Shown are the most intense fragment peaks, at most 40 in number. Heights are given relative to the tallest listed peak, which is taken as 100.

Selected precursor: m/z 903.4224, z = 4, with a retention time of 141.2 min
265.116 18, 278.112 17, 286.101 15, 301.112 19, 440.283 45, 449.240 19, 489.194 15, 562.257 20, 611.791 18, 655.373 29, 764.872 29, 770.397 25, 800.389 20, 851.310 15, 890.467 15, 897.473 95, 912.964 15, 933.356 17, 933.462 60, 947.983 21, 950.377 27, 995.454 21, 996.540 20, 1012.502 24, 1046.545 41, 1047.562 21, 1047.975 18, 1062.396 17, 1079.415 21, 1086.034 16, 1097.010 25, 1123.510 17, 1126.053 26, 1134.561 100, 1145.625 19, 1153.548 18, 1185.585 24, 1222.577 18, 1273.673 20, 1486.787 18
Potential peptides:
- DNADGTYNVEYTPFEN(deam)GVHNVQVLYDNTPVPK (confidence 98%)
Modified residues: deamidation on N16
Elemental formula: C160H232N40O56
Calculated mass: 3609.6536 Da
Error: +1.9 ppm
Share of listed intensity explained: 58%
Bonds covered: 16 of 31
Protein: Filamin B (FLNB, A0A671XTP3)
Location: 1291-1322
Neutral mass: 3609.660 Da
Explained peaks:
y4	440.28
y6	655.37
y7	770.40
y8	933.46
y9	1046.55
y11	1273.67
y13	1486.79
y16++	890.47
y17++	947.98
y18++	1012.50
y19++	1086.03
y20++	1134.56
b3	301.11
b8	851.31
b9	950.38
b10	1079.42
y20-NH3++	1126.05
b9-NH3	933.36
b10-NH3	1062.40
TY internal	265.12
YN internal	278.11
PFEN(deam) internal	489.19

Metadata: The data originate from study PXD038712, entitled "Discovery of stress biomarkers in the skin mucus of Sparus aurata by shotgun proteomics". Biological source: Sparus aurata. Conditions of this sample: material: skin mucus; treatment: hypoxia. Proteolytic enzyme: trypsin. The mass spectrometer was Q Exactive.